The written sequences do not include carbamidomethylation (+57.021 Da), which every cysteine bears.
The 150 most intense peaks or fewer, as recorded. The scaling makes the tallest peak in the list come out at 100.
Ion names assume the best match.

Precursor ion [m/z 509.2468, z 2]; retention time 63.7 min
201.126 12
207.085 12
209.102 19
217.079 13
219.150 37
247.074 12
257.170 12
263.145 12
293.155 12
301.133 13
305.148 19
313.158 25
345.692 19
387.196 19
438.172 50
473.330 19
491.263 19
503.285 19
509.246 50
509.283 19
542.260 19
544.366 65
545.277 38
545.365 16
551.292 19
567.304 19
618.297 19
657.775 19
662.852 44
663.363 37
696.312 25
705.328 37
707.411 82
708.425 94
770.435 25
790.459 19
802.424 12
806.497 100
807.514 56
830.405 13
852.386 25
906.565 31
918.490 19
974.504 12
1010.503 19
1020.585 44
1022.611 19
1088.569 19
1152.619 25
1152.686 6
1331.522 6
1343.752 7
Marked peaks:
ion	m/z
y2	313.158
b2	209.102
b4	438.172
b7	705.328
b8	852.386
Putative peptide: AHNDPIGFF
Match probability: 0.90
Other contenders: none
Calculated monoisotopic mass: 1016.4716 Da
Share of listed intensity explained: 11%
Neutral mass: 1016.479 Da

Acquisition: This sample is of Oncorhynchus mykiss origin. The peptides result from digestion with trypsin. Spectra were acquired on TripleTOF 5600.